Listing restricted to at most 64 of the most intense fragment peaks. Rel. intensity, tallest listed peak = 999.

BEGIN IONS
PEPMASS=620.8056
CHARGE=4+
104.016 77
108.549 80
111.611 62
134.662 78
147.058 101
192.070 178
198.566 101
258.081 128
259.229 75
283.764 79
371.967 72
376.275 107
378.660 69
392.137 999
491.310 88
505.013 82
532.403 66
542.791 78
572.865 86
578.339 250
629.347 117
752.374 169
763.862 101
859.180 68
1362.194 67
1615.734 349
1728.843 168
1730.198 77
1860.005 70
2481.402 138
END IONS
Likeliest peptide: (tmt)-HLDAC(pam)ETMGNATAIC(pam)SDK(tmt) - high
Modified residues: a TMT 6/10/11-plex tag on the N-terminus, propionamide on C5, propionamide on C15 and a TMT 6/10/11-plex tag on K18
Molecular formula: C96[13C]8H172N26[15N]2O35S3
Calculated mass: 2479.1911 Da
Matched intensity: 29%
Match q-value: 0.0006
Neutral mass: 2479.193 Da
Peak annotations: 376.28 y_1, 491.31 y_2, 578.34 y_3, 752.37 y_4, 1615.73 b_13, 1728.84 b_14, 763.86 b_12-H2O++

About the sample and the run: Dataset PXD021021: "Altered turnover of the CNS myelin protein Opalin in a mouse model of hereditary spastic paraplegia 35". Sampled organism(s): Mus musculus. Conditions of this sample: material: brain myelin; mixed conditions: wild type and FA2H knockout at 6, 13 and 17 months. Proteolysis was carried out with trypsin. Spectra from LTQ Orbitrap Velos. Where isotope peaks gave a fragment's charge, it was converted to its singly charged m/z.